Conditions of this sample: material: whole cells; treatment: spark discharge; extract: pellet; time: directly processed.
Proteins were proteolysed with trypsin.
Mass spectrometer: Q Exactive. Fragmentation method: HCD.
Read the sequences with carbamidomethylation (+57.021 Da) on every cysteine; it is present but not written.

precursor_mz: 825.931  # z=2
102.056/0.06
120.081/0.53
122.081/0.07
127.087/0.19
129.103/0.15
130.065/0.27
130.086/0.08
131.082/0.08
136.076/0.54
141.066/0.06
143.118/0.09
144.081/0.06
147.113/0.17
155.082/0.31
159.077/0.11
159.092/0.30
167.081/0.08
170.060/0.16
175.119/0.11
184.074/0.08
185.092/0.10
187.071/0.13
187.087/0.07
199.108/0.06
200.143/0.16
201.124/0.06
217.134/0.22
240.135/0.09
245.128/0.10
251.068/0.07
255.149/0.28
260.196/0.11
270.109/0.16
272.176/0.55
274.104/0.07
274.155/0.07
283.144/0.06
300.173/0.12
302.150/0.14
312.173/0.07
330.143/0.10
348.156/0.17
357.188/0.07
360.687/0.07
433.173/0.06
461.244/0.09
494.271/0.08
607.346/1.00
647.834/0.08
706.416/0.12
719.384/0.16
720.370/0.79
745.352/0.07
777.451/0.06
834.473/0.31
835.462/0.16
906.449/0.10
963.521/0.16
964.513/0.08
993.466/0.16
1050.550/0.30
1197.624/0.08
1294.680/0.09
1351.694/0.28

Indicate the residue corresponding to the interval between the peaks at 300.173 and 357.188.
A residue mass of 57.021, that of glycine (G), matches the observed gap of 57.015.

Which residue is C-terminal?
Residue: lysine (K).

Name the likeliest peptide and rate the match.
WLGPFSEGAVPSYLK (very strong)

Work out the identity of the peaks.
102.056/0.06 immonium E
120.081/0.53 immonium F
122.081/0.07 n/a
127.087/0.19 internal GP-CO
129.103/0.15 y1-H2O
130.065/0.27 n/a
130.086/0.08 y1-NH3
131.082/0.08 n/a
136.076/0.54 immonium Y
141.066/0.06 n/a
143.118/0.09 n/a
144.081/0.06 n/a
147.113/0.17 y1
155.082/0.31 internal GP
159.077/0.11 internal EG-CO
159.092/0.30 immonium W
167.081/0.08 internal PS-H2O
170.060/0.16 n/a
175.119/0.11 n/a
184.074/0.08 n/a
185.092/0.10 internal PS
187.071/0.13 internal EG
187.087/0.07 n/a
199.108/0.06 n/a
200.143/0.16 n/a
201.124/0.06 n/a
217.134/0.22 internal PF-CO
240.135/0.09 n/a
245.128/0.10 internal PF
251.068/0.07 n/a
255.149/0.28 n/a
260.196/0.11 y2
270.109/0.16 n/a
272.176/0.55 a2
274.104/0.07 internal SEG
274.155/0.07 n/a
283.144/0.06 n/a
300.173/0.12 b2
302.150/0.14 internal GPF
312.173/0.07 n/a
330.143/0.10 internal PSY-H2O
348.156/0.17 internal PSY
357.188/0.07 b3
360.687/0.07 n/a
433.173/0.06 n/a
461.244/0.09 n/a
494.271/0.08 n/a
607.346/1.00 y5
647.834/0.08 y12++
706.416/0.12 y6
719.384/0.16 n/a
720.370/0.79 n/a
745.352/0.07 n/a
777.451/0.06 y7
834.473/0.31 y8
835.462/0.16 n/a
906.449/0.10 n/a
963.521/0.16 y9
964.513/0.08 n/a
993.466/0.16 n/a
1050.550/0.30 y10
1197.624/0.08 y11
1294.680/0.09 y12
1351.694/0.28 y13

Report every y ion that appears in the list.
y1, y2, y5, y6, y7, y8, y9, y10, y11, y12 and y13.